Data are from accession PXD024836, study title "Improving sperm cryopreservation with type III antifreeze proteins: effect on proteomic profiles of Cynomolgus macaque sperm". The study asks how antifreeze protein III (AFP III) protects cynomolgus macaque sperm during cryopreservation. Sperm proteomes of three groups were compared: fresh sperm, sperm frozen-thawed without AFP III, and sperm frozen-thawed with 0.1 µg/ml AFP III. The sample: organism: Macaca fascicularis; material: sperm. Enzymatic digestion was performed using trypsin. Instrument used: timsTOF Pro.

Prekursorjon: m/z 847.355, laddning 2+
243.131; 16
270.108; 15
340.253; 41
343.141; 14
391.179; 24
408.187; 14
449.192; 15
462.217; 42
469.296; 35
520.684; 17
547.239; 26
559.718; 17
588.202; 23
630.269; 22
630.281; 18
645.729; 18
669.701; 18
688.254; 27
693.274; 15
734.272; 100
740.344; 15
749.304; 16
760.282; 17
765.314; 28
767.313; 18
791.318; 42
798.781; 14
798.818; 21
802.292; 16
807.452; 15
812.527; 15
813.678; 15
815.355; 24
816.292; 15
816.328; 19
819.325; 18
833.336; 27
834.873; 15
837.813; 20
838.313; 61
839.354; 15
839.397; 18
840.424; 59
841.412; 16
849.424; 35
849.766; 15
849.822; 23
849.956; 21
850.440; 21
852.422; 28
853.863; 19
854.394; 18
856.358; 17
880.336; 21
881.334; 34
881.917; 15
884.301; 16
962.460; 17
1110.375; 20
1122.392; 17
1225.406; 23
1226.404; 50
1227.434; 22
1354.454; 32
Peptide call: IILEDDN[Deamidated]DAM[Oxidation]ADADR - 80%
Neutral mass: 1692.695 Da
Peak annotations:
- 734.272: y13++
- 340.253: b3
- 469.296: b4
- 1354.454: y12
- 765.314: y7
- 547.239: y5
- 815.355: precursor-CH4SO++
- 1225.406: y11
- 880.336: y8